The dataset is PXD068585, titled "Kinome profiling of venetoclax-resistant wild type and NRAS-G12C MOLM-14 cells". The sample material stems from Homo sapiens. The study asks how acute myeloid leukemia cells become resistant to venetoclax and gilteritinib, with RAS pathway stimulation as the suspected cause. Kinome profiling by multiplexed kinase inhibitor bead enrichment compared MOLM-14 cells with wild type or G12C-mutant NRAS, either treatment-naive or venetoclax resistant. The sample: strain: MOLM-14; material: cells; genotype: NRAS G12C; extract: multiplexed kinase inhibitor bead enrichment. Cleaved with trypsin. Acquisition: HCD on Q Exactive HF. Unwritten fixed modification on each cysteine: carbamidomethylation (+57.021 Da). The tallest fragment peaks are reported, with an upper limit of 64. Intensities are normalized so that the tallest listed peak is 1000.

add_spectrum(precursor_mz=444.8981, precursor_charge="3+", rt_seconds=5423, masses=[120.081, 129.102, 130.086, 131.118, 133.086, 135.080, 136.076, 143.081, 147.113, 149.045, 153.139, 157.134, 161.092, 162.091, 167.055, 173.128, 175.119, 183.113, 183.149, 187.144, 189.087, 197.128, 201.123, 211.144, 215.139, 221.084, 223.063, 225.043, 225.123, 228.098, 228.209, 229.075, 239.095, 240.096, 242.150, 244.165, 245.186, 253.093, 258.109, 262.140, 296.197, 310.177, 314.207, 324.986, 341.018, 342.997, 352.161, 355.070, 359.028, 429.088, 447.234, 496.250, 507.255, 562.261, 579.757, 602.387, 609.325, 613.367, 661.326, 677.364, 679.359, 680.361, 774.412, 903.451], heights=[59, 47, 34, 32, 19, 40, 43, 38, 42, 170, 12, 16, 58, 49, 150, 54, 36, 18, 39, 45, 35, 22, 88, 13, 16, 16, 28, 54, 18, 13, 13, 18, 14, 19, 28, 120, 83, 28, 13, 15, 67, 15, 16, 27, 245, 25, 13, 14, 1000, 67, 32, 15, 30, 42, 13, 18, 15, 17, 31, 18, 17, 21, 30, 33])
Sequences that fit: {"STLQELVDHYK": "fairly high, 90%"}
Formula: C59H93N15O20; Calculated monoisotopic mass: 1331.6721 Da; Error: +0.3 ppm; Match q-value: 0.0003; Taxon: Homo sapiens; Observed mass: 1331.672 Da; Termini: one end was not made by the enzyme; Residues whose order the peaks leave open: S1-T2, L3-Q4
Ion assignments:
161.092 a2
129.102 y1-H2O
136.076 imm Y
147.113 y1
562.261 y4
189.087 b2
130.086 y1-NH3
903.451 y7
447.234 y3
661.326 y5
774.412 y6
507.255 y8-H2O^2
310.177 y2